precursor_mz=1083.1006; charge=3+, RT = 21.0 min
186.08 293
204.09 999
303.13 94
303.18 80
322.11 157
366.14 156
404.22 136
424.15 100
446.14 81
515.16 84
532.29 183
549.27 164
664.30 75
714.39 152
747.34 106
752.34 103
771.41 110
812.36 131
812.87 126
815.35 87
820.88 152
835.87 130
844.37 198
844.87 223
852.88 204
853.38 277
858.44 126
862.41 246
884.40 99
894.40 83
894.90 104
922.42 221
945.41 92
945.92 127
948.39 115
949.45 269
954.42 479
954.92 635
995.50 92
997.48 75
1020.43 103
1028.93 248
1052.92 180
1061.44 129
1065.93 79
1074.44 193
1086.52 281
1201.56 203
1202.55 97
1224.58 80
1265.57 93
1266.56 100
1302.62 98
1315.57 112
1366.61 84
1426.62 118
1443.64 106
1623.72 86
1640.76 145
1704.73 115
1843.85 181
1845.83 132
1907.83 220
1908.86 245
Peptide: SN(+1540.53)HTGFLHM(+15.99)DC(+57.02)EIK at M+2 (confidence 90%)
Mods: an N-glycan of composition HexNAc2Hex7 on N2, oxidation on M9 and carbamidomethylation on C11; Matched intensity: 44%; Bonds covered: 6 of 13; From protein: Inactive rhomboid protein 2 (RHBDF2, Q6PJF5); Protein positions: 583-596; Stretches of unproven order: S1-N2, G5-L7, H8-M9, C11-K14
Peak annotations:
186.08 293 ox HexNAc-H2O
204.09 999 ox HexNAc
303.13 94 ?
303.18 80 ?
322.11 157 b3-17
366.14 156 ox HexHexNAc
404.22 136 ?
424.15 100 ?
446.14 81 ?
515.16 84 ?
532.29 183 ?
549.27 164 y4
664.30 75 y5
714.39 152 ?
747.34 106 ?
752.34 103 y12^2
771.41 110 ?
812.36 131 ?
812.87 126 ?
815.35 87 ?
820.88 152 ?
835.87 130 ?
844.37 198 ?
844.87 223 ?
852.88 204 Y0^2
853.38 277 Y0^2 isotope
858.44 126 ?
862.41 246 ?
884.40 99 y7-64
894.40 83 ?
894.90 104 ?
922.42 221 ?
945.41 92 ?
945.92 127 ?
948.39 115 y7
949.45 269 ?
954.42 479 Y1^2
954.92 635 Y1^2 isotope
995.50 92 ?
997.48 75 y8-64
1020.43 103 ?
1028.93 248 ?
1052.92 180 ?
1061.44 129 ?
1065.93 79 ?
1074.44 193 ?
1086.52 281 ?
1201.56 203 y10-64
1202.55 97 ?
1224.58 80 ?
1265.57 93 y10
1266.56 100 y10 isotope
1302.62 98 y11-64
1315.57 112 ?
1366.61 84 y11
1426.62 118 ?
1443.64 106 ?
1623.72 86 ?
1640.76 145 ?
1704.73 115 Y0
1843.85 181 ?
1845.83 132 ?
1907.83 220 Y1
1908.86 245 ?

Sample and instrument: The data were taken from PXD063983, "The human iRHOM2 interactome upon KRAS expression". The sample analysed here came from Homo sapiens. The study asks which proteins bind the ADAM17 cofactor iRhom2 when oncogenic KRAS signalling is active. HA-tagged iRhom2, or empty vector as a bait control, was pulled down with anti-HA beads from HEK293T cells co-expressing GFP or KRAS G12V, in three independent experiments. Conditions of this sample: material: cells (anti-HA immunoprecipitate); genotype: HA-iRhom2 wild type; treatment: KRAS G12V expression; medium: DMEM high glucose with 10% FBS; extract: anti-HA pull-down, on-bead tryptic digest. The proteins underwent trypsin digestion. Recorded with HCD fragmentation (instrument: Q Exactive).